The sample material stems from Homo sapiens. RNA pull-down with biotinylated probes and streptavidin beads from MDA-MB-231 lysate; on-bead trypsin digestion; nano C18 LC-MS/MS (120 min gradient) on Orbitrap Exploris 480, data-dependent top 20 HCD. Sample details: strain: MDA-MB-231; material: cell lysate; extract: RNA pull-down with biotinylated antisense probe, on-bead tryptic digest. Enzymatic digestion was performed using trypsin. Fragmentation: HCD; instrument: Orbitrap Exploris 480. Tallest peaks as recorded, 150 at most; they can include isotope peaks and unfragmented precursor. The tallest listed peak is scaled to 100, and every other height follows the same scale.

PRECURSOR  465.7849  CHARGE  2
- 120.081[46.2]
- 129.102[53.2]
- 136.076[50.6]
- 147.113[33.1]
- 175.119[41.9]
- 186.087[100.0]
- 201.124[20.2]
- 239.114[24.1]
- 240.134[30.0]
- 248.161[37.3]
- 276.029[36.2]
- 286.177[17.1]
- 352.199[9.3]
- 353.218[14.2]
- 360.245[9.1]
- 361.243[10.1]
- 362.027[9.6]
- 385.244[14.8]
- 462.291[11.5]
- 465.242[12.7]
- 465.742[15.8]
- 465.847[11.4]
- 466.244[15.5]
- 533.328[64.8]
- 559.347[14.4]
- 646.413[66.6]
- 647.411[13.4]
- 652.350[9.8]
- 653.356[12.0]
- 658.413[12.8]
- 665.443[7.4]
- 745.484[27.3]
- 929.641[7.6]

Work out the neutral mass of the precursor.
Result 929.555 Da; calc: (m/z − 1.00728) × 2.

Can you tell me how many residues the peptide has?
9 amino acid residues.

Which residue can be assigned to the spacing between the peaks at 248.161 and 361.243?
Here the gap is 113.082, a match for leucine or isoleucine (L/I) with its residue mass of 113.084.

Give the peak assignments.
186.087 (b2), 646.413 (y6), 533.328 (y5), 129.102 (y1-H2O), 248.161 (y2), 147.113 (y1), 745.484 (y7), 286.177 (LAT internal), 385.244 (VLAT internal), 647.411 (y6 isotope), 462.291 (y4), 361.243 (y3)

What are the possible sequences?
#1 ANVLATITK, 99%

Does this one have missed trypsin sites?
Zero.

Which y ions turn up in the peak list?
y1, y2, y3, y4, y5, y6 and y7.